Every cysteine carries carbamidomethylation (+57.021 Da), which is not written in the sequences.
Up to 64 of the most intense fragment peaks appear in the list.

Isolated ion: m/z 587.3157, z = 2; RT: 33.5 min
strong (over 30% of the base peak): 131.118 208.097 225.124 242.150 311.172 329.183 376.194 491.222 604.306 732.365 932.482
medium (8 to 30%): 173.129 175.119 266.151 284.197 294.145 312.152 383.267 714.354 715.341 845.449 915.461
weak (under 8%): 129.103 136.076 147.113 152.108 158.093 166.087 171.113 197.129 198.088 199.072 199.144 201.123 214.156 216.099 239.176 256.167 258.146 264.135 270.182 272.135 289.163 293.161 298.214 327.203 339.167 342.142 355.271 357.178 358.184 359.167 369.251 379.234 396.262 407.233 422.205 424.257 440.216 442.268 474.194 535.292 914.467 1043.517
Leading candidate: LQSLQLDSNR
Confidence: 0.99
Modifications: none | Precursor error: +1.6 ppm | Share of listed intensity explained: 75% | Protein match: Leucine-rich repeat transmembrane neuronal protein 1 (LRRTM1, Q86UE6) | Protein positions: 282-291 | Neutral mass: 1172.617 Da | Order not fixed by the main ion series: L1-Q2
Identified fragments:
158.093	y1-NH3
173.129	internal-SL-CO
175.119	y1
198.088	internal-QS-H2O
201.123	internal-SL
214.156	a2
216.099	internal-QS
225.124	b2-NH3
242.150	b2
272.135	y2-NH3
289.163	y2
294.145	y5-NH3²⁺
311.172	b3-H2O
329.183	b3
357.178	internal-QLD
358.184	y3-H2O
359.167	y3-NH3
376.194	y3
424.257	b4-H2O
442.268	b4
474.194	y4-NH3
491.222	y4
604.306	y5
714.354	y6-H2O
715.341	y6-NH3
732.365	y6
845.449	y7
914.467	y8-H2O
915.461	y8-NH3
932.482	y8
1043.517	y9-NH3

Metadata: The sample was prepared from Homo sapiens. The peptide ions were fragmented by HCD.